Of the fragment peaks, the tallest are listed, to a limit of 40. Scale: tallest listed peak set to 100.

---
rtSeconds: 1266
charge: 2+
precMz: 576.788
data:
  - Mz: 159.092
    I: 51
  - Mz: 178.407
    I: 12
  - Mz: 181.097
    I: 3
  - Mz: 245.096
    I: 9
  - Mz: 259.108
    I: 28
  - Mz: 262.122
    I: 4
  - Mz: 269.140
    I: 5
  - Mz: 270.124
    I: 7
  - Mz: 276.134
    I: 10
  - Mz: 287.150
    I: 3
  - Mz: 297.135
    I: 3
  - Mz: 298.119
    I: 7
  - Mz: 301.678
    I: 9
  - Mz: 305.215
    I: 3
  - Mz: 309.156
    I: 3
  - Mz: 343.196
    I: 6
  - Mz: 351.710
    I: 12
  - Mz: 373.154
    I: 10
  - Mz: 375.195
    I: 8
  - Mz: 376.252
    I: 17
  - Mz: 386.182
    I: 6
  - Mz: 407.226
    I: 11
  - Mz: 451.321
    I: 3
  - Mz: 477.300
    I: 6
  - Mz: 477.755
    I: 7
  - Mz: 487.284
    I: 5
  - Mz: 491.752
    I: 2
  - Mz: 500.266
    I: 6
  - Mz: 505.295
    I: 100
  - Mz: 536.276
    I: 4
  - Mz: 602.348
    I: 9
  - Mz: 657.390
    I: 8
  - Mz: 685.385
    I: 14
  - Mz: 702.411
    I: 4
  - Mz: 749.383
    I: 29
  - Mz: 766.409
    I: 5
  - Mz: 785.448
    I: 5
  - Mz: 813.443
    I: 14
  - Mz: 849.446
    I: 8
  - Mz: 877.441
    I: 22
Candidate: [TMTpro]-AEPM[Oxidation]QWA (prob. 99%)
Modifications: a TMTpro tag on the N-terminus and oxidation on M4
Molecular formula: C45[13C]7H78N10[15N]2O15S
Calculated monoisotopic mass: 1151.5606 Da
Share of listed intensity explained: 65%
Protein's organism: Homo sapiens
Neutral mass: 1151.561 Da
Specificity: one end was not made by the enzyme
Stretches of unproven order: W6-A7
What each peak is:
ion	m/z
y2	276.134
b1	376.252
b2	505.295
b3	602.348
b4	749.383
b5	877.441
y3-H2O	386.182
b2-H2O	487.284
b4-CH4SO	685.385
b5-CH4SO	813.443
a2	477.300
a5	849.446
PM[Oxidation] internal	245.096
PM[Oxidation]Q internal	373.154
imm. W	159.092
intact tag	305.215

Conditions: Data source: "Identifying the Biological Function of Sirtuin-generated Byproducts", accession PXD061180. The sample was obtained from Homo sapiens. Experimental condition: strain: HCT116; material: cell lysate; extract: soluble fraction after 48-58 °C heat gradient; multiplexed treatments: water control, O-acetyl-ADP-ribose, ADP-ribose, nicotinamide, NAD, AMP (1 mM each). The proteins underwent trypsin digestion. For these measurements the instrument was Orbitrap Fusion Lumos and fragmentation was done by HCD.